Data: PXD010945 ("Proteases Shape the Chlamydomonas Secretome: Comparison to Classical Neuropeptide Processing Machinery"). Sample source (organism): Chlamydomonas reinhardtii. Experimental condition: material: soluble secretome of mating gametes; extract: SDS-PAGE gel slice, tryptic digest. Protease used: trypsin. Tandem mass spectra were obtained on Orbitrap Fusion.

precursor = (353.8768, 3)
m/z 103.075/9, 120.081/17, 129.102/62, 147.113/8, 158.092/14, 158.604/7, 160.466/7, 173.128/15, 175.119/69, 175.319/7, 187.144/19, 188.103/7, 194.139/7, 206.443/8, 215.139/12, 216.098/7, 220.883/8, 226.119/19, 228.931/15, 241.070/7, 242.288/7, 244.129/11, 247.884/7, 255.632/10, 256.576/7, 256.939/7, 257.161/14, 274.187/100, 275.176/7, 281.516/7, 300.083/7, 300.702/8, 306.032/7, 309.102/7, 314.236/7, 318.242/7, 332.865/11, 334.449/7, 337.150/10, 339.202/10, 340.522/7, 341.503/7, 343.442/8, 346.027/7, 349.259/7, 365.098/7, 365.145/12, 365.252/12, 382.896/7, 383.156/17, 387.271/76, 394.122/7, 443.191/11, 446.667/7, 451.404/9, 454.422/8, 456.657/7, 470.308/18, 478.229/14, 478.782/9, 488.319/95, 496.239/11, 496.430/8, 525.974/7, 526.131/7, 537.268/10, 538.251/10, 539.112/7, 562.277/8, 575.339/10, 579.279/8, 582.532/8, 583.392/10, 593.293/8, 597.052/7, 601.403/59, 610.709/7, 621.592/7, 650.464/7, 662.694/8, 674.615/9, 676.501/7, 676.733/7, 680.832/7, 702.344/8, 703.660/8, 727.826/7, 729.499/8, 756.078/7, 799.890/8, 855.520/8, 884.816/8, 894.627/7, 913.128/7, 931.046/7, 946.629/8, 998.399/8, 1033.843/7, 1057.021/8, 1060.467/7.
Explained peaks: 175.119 = y(1), 274.187 = y(2), 387.271 = y(3), 194.139 = y(3)²⁺, 488.319 = y(4), 601.403 = y(5), 729.499 = y(6), 365.252 = y(6)²⁺, 216.098 = b(2), 158.092 = y(1)-NH3, 257.161 = y(2)-NH3, 470.308 = y(4)-H2O, 583.392 = y(5)-H2O, 188.103 = a(2)
Sequence: NTDKLTLVR (99%)
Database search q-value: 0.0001; Protein: Dihydroorotase, mitochondrial (CHLRE_11g467550v5, A0A2K3D822); Position in protein: 351-359; Organism: Chlamydomonas reinhardtii; Precursor neutral mass: 1058.609 Da; Order taken from the database: N1-T2